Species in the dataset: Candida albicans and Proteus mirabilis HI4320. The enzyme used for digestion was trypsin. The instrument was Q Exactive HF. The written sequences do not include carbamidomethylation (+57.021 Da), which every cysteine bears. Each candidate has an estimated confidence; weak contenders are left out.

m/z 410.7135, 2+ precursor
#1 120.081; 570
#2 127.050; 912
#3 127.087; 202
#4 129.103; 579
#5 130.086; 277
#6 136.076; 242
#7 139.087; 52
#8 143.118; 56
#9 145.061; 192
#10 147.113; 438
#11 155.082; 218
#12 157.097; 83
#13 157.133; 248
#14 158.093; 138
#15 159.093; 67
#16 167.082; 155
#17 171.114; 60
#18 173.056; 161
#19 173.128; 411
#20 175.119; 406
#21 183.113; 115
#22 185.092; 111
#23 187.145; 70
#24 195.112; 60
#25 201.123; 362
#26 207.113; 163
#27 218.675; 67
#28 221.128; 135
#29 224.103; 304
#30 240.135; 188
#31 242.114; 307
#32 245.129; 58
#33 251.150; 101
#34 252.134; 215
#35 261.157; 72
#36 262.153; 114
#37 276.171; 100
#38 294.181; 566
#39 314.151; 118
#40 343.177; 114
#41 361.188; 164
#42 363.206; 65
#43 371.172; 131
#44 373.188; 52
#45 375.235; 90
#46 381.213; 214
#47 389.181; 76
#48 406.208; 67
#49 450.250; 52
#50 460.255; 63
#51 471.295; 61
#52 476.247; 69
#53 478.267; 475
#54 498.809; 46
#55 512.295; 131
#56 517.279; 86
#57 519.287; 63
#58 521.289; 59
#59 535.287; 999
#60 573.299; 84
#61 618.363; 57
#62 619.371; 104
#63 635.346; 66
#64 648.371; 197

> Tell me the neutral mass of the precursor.
A neutral mass of 819.412 Da follows from (m/z − 1.00728) × 2.

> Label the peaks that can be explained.
535.287: y5, 129.103: y1-H2O, 120.081: imm F, 294.181: y2, 478.267: y4, 147.113: y1, 242.114: int GPS, 224.103: int GPS-H2O, 130.086: y1-NH3, 381.213: y3, 648.371: y6, 145.061: a2, 173.056: b2, 276.171: y2-H2O, 517.279: y5-H2O, 389.181: int GPSF, 363.206: y3-H2O, 460.255: y4-H2O

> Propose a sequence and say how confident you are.
GDLGPSFK [0.99]

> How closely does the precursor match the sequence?
The calculated m/z comes out at 410.7136, for an error of -0.3 ppm.

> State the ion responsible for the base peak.
Peak at m/z 535.287, assigned y5: the last 5 residues (GPSFK), charge 1+.

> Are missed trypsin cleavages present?
It has none.

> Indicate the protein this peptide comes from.
Oligopeptide transport system permease protein OppB (oppB, B4EXA9, Proteus mirabilis), residues 73 to 80.